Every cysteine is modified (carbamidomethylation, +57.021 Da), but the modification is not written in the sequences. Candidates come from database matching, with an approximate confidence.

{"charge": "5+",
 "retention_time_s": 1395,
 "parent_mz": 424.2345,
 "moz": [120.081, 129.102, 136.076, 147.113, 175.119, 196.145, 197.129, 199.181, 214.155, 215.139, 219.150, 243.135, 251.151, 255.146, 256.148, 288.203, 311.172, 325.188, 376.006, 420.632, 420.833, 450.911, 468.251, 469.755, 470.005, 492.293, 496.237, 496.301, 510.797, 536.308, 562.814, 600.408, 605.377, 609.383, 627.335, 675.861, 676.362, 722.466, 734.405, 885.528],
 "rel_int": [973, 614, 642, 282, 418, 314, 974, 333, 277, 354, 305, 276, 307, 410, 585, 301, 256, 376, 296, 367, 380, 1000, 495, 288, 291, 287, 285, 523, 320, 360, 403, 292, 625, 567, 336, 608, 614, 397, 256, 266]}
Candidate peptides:
#1 QLPASHFNSLHYLIAHLR | 90%
Mods: none; Elemental formula: C98H149N29O24; Calculated mass: 2116.1330 Da; Mass error: +1.5 ppm; Cleavages seen: 7 of 17; Protein's organism: Mus musculus; Order not fixed by the main ion series: Q1-L2, P3-H11, A15-H16
Interpreted peaks: 175.119 [y1] | 288.203 [y2] | 496.301 [y4] | 609.383 [y5] | 722.466 [y6] | 885.528 [y7] | 376.006 [y16⁵⁺] | 214.155 [a2] | 420.632 [parent-H2O⁵⁺] | 420.833 [parent-NH3⁵⁺] | 120.081 [F immonium] | 136.076 [Y immonium]

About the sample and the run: The sample was sourced from Mus musculus. The study asks how the NMD endonuclease SMG6 acts in male germ cells and whether it links to the chromatoid body and the piRNA pathway. Testis lysates from adult mice were immunoprecipitated with anti-SMG6, anti-SMG7 or rabbit IgG control, and the bound proteins were identified by mass spectrometry. Sample details: material: chromatoid body from testis; genotype: Smg6 germ-cell conditional knockout (Ngn3-Cre); extract: DDX4 immunoprecipitation (chromatoid body isolation). Digestion enzyme: trypsin. Fragment spectra were generated by HCD and measured on LTQ Orbitrap Elite.